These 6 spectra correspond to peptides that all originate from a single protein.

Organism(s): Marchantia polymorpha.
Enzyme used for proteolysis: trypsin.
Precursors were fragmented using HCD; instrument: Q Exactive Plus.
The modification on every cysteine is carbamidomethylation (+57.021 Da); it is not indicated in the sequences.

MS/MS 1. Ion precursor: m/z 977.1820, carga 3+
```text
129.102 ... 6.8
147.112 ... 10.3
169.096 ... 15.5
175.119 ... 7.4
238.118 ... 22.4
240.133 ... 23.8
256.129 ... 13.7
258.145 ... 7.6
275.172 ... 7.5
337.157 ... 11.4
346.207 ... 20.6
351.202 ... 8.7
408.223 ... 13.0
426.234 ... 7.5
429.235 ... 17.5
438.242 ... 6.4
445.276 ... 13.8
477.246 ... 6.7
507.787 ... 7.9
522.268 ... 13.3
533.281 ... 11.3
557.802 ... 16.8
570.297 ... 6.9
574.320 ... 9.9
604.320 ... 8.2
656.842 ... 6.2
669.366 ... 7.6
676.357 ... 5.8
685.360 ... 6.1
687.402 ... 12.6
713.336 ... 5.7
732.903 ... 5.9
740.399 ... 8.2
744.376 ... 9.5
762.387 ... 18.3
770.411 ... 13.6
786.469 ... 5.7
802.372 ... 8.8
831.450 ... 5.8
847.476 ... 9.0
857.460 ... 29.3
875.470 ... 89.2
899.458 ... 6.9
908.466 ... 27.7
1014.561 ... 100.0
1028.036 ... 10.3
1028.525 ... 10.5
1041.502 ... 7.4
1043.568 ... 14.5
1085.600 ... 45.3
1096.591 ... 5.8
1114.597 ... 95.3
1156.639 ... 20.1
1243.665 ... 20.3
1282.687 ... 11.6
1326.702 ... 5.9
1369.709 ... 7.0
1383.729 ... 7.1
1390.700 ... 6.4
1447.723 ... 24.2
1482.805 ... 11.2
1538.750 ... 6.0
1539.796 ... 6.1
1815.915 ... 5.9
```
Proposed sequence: HAGAPVAGTIPAAPASLGM(ox)SAAPMVLEVAQK (0.99)
Explained peaks: 129.102 -> y1-H2O | 147.112 -> y1 | 169.096 -> internal AP | 238.118 -> internal PAS-H2O | 240.133 -> internal PAA | 256.129 -> internal PAS | 258.145 -> y2-NH3 | 275.172 -> y2 | 337.157 -> b4 | 346.207 -> y3 | 408.223 -> internal PAAPA | 426.234 -> internal PVAGT | 429.235 -> b10-H2O++ | 438.242 -> b10++ | 445.276 -> y4 | 507.787 -> y9++ | 533.281 -> b6 | 557.802 -> b13++ | 570.297 -> internal PMVLE | 574.320 -> y5 | 604.320 -> b7 | 669.366 -> internal PMVLEV | 676.357 -> b16-H2O++ | 685.360 -> b16++ | 687.402 -> y6 | 732.903 -> b17-H2O++ | 744.376 -> b9-H2O | 762.387 -> b9 | 770.411 -> b18++ | 786.469 -> y7 | 847.476 -> a10 | 857.460 -> b10-H2O | 875.470 -> b10 | 899.458 -> y18-H2O++ | 908.466 -> y18++ | 1014.561 -> y9 | 1028.036 -> y21++ | 1043.568 -> b12 | 1085.600 -> y10 | 1096.591 -> b13-H2O | 1114.597 -> b13 | 1156.639 -> y11 | 1243.665 -> y12 | 1282.687 -> b15 | 1326.702 -> y13-CH4SO | 1369.709 -> b16 | 1383.729 -> y14-CH4SO | 1390.700 -> y13 | 1447.723 -> y14 | 1482.805 -> b17 | 1815.915 -> y18

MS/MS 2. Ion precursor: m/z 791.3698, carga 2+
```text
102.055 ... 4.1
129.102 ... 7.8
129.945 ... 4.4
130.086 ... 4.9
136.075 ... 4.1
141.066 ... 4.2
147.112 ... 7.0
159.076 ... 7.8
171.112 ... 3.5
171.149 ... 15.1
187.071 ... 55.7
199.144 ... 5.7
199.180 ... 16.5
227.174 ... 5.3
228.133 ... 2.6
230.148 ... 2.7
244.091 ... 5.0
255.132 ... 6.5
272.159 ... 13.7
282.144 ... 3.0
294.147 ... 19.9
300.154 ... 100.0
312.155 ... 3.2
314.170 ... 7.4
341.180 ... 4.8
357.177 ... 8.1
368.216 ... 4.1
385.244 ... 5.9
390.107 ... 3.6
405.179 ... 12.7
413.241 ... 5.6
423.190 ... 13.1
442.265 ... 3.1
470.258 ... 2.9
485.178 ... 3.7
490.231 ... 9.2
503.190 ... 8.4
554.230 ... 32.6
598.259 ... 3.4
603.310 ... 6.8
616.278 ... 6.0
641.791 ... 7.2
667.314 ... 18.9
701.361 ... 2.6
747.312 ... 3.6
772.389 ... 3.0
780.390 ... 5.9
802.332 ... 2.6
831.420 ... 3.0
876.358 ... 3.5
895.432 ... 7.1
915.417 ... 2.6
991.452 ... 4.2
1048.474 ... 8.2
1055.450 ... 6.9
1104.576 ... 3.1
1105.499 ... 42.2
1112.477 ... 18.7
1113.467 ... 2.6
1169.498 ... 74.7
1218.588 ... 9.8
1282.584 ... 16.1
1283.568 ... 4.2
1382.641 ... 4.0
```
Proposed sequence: GELLGGCDIIMEM(ox)K (0.99)
Explained peaks: 102.055 -> imm. E | 129.102 -> y1-H2O | 130.086 -> y1-NH3 | 147.112 -> y1 | 159.076 -> a2 | 171.112 -> internal LG | 187.071 -> b2 | 199.180 -> internal LL-CO | 227.174 -> internal LL | 228.133 -> internal LGG | 230.148 -> y2-CH4SO | 272.159 -> a3 | 282.144 -> b3-H2O | 294.147 -> y2 | 300.154 -> b3 | 385.244 -> a4 | 390.107 -> internal GGCD | 405.179 -> y3-H2O | 413.241 -> b4 | 423.190 -> y3 | 442.265 -> a5 | 470.258 -> b5 | 490.231 -> y4-CH4SO | 554.230 -> y4 | 641.791 -> y11++ | 667.314 -> y5 | 780.390 -> y6 | 802.332 -> b8 | 895.432 -> y7 | 915.417 -> b9 | 991.452 -> y8-CH4SO | 1048.474 -> y9-CH4SO | 1055.450 -> y8 | 1105.499 -> y10-CH4SO | 1112.477 -> y9 | 1169.498 -> y10 | 1218.588 -> y11-CH4SO | 1282.584 -> y11

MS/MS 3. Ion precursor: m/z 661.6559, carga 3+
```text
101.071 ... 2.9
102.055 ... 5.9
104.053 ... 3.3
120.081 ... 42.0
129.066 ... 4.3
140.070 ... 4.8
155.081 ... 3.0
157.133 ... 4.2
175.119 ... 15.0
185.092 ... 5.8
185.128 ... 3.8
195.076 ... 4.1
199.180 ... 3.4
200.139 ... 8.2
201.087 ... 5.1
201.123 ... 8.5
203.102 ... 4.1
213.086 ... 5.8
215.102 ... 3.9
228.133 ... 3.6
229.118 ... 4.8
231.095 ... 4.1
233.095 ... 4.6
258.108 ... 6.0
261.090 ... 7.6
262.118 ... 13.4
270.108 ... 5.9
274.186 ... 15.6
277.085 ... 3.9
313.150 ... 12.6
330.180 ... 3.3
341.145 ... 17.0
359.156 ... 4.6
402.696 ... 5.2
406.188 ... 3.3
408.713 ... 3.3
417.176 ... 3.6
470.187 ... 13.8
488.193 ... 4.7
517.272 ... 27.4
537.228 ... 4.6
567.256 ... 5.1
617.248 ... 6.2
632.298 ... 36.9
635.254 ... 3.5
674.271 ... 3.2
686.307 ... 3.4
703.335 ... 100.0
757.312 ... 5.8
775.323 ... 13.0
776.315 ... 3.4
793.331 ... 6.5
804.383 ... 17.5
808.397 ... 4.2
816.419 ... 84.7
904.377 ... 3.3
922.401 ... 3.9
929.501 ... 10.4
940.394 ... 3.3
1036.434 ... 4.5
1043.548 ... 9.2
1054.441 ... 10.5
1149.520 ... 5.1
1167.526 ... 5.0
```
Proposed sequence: ETGAEFGTFNILADNEVR (0.99)
Explained peaks: 101.071 -> internal GA-CO | 102.055 -> a1 | 120.081 -> imm. F | 129.066 -> internal GA | 157.133 -> internal LA-CO | 175.119 -> y1 | 185.128 -> internal LA | 200.139 -> internal NI-CO | 201.087 -> internal AE | 201.123 -> internal EV-CO | 203.102 -> a2 | 213.086 -> b2-H2O | 228.133 -> internal NI | 229.118 -> internal EV | 231.095 -> b2 | 258.108 -> internal GAE | 262.118 -> internal FN | 270.108 -> b3-H2O | 274.186 -> y2 | 341.145 -> b4-H2O | 359.156 -> b4 | 408.713 -> y7++ | 470.187 -> b5-H2O | 488.193 -> b5 | 517.272 -> y4 | 617.248 -> b6-H2O | 632.298 -> y5 | 674.271 -> b7-H2O | 686.307 -> y6-NH3 | 703.335 -> y6 | 775.323 -> b8-H2O | 793.331 -> b8 | 804.383 -> y14-NH3++ | 816.419 -> y7 | 922.401 -> b9-H2O | 929.501 -> y8 | 940.394 -> b9 | 1036.434 -> b10-H2O | 1043.548 -> y9 | 1054.441 -> b10 | 1149.520 -> b11-H2O | 1167.526 -> b11

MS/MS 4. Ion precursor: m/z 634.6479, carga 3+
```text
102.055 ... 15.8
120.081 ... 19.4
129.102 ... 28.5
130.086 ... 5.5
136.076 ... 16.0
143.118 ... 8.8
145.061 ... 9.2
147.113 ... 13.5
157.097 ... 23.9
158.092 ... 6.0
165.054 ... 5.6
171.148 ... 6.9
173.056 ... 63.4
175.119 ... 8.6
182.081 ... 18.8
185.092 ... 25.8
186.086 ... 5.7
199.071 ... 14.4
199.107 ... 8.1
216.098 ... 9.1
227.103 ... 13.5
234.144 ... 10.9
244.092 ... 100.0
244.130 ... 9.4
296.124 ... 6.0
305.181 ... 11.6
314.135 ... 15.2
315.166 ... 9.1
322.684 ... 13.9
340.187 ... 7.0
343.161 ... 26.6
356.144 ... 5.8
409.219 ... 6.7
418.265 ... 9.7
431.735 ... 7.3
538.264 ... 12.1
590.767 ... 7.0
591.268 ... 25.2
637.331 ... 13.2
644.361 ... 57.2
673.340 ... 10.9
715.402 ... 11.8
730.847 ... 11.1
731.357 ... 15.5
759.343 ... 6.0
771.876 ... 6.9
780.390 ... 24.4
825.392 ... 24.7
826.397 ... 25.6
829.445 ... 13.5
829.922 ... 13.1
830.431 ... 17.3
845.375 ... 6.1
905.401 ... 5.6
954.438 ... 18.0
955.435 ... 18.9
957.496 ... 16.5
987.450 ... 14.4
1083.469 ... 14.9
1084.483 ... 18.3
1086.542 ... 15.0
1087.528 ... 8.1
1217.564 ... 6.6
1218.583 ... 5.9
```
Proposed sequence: DGAVVDKMEGANAPELASK (0.99)
Explained peaks: 102.055 -> imm. E | 129.102 -> y1-H2O | 130.086 -> y1-NH3 | 145.061 -> a2 | 147.113 -> y1 | 158.092 -> internal AN-CO | 173.056 -> b2 | 186.086 -> internal AN | 199.107 -> internal PE-CO | 216.098 -> a3 | 227.103 -> internal PE | 234.144 -> y2 | 244.092 -> b3 | 244.130 -> internal DK | 305.181 -> y3 | 315.166 -> a4 | 322.684 -> y6++ | 340.187 -> internal PEL | 343.161 -> b4 | 418.265 -> y4 | 644.361 -> y6 | 673.340 -> y13++ | 715.402 -> y7 | 771.876 -> y15-NH3++ | 780.390 -> y15++ | 829.445 -> y8 | 829.922 -> y16++ | 830.431 -> y16++ isotope | 957.496 -> y10 | 1086.542 -> y11
Probable second peptide in the scan: SPEEGMVESFR/2 at m/z 634.28, with 175.119 -> y1 | 185.092 -> b2 | 314.135 -> b3 | 409.219 -> y3 | 538.264 -> y4 | 637.331 -> y5 | 825.392 -> y7 | 954.438 -> y8

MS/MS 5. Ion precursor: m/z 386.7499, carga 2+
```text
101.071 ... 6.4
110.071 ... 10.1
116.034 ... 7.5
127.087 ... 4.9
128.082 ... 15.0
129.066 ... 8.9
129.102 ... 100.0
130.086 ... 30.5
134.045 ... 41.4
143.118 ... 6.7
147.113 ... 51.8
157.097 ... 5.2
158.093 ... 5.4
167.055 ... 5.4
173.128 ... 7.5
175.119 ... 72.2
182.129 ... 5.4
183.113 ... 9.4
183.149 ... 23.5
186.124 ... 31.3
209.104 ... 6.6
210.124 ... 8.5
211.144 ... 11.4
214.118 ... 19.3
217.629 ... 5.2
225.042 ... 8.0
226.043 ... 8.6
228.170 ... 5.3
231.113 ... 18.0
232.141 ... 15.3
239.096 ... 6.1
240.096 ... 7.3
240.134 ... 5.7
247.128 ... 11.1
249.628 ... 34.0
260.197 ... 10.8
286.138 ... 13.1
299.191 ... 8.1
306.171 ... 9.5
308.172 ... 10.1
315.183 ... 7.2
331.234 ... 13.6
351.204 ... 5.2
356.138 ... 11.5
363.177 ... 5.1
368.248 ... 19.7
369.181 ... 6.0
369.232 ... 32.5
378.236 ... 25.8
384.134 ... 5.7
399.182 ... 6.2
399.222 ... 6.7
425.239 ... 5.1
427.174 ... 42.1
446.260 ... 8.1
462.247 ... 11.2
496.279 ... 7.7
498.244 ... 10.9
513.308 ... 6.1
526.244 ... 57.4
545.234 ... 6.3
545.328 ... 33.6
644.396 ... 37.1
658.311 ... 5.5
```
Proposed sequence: KVVDALK (0.99)
Explained peaks: 129.102 -> y1-H2O | 130.086 -> y1-NH3 | 147.113 -> y1 | 211.144 -> b2-NH3 | 228.170 -> b2 | 260.197 -> y2 | 286.138 -> internal VDA | 331.234 -> y3 | 378.236 -> prec-NH3++ | 399.222 -> internal VDAL | 425.239 -> b4-NH3 | 446.260 -> y4 | 496.279 -> b5-NH3 | 513.308 -> b5 | 545.328 -> y5 | 644.396 -> y6

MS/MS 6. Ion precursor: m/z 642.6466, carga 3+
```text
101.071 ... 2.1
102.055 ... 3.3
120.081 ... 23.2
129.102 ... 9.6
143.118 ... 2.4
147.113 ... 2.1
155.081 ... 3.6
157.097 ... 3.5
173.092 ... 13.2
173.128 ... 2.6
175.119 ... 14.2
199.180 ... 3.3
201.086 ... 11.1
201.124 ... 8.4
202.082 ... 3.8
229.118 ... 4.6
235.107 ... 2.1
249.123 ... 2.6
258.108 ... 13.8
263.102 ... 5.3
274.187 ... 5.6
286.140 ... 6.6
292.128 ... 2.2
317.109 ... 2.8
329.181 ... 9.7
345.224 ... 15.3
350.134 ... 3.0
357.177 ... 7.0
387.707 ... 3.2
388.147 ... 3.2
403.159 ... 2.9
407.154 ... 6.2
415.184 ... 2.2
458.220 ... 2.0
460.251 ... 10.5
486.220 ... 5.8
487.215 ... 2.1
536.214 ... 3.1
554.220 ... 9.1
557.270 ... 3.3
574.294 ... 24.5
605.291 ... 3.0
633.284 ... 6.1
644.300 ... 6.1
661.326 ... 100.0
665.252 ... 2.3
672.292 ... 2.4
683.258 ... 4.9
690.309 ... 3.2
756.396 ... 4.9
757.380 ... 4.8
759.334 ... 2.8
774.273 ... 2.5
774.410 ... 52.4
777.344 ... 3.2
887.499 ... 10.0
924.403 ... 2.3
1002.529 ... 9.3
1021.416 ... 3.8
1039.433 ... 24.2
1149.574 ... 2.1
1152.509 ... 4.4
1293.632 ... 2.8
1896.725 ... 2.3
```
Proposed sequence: AEGVEFGSFDILSNDAVR (0.99)
Explained peaks: 102.055 -> imm. E | 120.081 -> imm. F | 129.102 -> internal GV-CO | 157.097 -> internal GV | 173.092 -> a2 | 173.128 -> internal LS-CO | 175.119 -> y1 | 201.086 -> b2 | 201.124 -> internal LS | 202.082 -> internal SN | 229.118 -> internal VE | 235.107 -> internal SF | 258.108 -> b3 | 263.102 -> internal FD | 274.187 -> y2 | 286.140 -> internal EGV | 292.128 -> internal FGS | 317.109 -> internal SND | 329.181 -> a4 | 345.224 -> y3 | 350.134 -> internal SFD | 357.177 -> b4 | 387.707 -> y7++ | 388.147 -> internal SNDA | 407.154 -> internal GSFD | 415.184 -> internal EGVE | 458.220 -> a5 | 460.251 -> y4 | 486.220 -> b5 | 557.270 -> y5-NH3 | 574.294 -> y5 | 605.291 -> a6 | 633.284 -> b6 | 644.300 -> y6-NH3 | 661.326 -> y6 | 672.292 -> b7-H2O | 690.309 -> b7 | 756.396 -> y7-H2O | 757.380 -> y7-NH3 | 759.334 -> b8-H2O | 774.410 -> y7 | 777.344 -> b8 | 887.499 -> y8 | 924.403 -> b9 | 1002.529 -> y9 | 1021.416 -> b10-H2O | 1039.433 -> b10 | 1152.509 -> b11 | 1293.632 -> y12

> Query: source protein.
Thioredoxin domain-containing protein (AXG93_17s1020, A0A176VHX6).

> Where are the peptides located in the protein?
DGAVVDKMEGANAPELASK (85-103), HAGAPVAGTIPAAPASLGMSAAPMVLEVAQK (107-137), KVVDALK (191-197), AEGVEFGSFDILSNDAVR (198-215), ETGAEFGTFNILADNEVR (331-348), GELLGGCDIIMEMK (474-487).

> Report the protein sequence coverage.
Of 498 residues, they cover 107 (21%).